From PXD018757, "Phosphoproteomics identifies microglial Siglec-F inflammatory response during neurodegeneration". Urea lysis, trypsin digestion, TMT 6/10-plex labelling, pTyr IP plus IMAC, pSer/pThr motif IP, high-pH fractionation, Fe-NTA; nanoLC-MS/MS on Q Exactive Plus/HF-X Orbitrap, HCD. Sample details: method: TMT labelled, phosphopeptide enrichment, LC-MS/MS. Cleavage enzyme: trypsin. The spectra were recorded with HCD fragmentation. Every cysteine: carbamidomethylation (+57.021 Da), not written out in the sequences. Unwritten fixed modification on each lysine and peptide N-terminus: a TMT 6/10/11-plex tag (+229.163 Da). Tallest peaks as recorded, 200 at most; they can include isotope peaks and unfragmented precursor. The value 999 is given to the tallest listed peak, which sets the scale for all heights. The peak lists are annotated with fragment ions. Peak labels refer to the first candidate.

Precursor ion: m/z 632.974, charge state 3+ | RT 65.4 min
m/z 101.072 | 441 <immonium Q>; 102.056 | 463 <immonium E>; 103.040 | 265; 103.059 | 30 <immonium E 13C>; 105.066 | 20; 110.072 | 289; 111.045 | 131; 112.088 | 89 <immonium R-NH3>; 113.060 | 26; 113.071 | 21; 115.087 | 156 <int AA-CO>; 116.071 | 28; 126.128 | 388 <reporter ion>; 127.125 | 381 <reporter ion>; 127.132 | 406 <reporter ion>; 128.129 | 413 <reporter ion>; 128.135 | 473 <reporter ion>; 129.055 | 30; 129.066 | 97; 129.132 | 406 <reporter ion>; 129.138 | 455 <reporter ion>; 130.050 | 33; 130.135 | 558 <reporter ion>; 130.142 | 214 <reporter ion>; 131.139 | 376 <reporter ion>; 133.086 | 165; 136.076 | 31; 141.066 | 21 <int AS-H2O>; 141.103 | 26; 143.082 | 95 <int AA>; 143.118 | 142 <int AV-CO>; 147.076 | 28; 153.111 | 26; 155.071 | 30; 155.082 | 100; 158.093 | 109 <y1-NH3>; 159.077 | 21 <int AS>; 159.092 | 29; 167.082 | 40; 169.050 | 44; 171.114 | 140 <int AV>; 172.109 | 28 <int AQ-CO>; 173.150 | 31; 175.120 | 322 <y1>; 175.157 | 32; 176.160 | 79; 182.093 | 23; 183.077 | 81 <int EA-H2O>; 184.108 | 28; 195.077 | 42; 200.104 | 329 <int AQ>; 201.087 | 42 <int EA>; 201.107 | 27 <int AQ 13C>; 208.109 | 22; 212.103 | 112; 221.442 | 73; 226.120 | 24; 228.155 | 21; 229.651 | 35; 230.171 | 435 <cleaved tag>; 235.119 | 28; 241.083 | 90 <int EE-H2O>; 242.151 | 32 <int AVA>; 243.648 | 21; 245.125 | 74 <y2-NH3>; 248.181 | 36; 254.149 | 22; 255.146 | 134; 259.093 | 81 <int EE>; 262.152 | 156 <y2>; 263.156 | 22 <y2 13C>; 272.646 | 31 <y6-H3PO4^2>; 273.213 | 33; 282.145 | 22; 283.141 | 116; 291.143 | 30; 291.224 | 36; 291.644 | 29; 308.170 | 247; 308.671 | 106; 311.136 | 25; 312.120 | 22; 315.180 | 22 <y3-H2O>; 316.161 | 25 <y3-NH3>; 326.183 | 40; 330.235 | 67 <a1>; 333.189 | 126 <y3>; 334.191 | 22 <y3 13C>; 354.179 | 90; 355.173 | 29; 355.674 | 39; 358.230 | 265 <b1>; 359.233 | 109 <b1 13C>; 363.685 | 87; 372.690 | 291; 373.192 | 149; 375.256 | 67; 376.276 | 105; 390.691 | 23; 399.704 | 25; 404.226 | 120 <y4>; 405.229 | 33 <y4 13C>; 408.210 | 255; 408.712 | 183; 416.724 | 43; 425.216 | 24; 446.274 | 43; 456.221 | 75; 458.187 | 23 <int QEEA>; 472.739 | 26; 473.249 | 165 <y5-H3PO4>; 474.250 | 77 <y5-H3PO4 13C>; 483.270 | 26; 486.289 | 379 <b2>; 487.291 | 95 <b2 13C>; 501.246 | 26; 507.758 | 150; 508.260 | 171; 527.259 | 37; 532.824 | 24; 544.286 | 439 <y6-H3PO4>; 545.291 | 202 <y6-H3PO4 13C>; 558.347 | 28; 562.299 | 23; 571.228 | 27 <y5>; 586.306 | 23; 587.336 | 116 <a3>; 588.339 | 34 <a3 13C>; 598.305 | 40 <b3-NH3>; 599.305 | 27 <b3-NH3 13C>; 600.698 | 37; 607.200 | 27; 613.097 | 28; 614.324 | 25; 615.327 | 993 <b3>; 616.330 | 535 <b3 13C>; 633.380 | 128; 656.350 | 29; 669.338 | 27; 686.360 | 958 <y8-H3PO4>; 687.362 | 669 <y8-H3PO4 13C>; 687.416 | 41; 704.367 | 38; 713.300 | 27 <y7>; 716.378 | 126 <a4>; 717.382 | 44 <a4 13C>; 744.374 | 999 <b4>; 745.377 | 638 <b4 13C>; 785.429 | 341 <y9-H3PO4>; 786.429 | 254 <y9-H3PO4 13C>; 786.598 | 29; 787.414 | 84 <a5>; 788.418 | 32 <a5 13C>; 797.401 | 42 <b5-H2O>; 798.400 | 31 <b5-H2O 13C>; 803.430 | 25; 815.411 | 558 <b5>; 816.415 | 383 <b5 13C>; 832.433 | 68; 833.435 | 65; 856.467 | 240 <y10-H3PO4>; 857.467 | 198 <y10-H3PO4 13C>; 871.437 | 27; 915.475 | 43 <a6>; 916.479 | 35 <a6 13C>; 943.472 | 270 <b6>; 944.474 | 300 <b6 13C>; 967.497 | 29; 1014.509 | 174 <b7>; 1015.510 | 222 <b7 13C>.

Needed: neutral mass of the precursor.
1895.900 Da, i.e. (m/z − 1.00728) × 3.

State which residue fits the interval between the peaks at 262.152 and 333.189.
For a gap of 71.037, the match is alanine (A), with residue mass 71.037.

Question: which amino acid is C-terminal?
Arginine (R)

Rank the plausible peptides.
1. QQEEAQAVAAAS(ph)AASR (near certain)

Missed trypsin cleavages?
Zero.

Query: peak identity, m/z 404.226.
The ion observed at m/z 404.226 is y4. It represents the last 4 residues (AASR), charge 1+.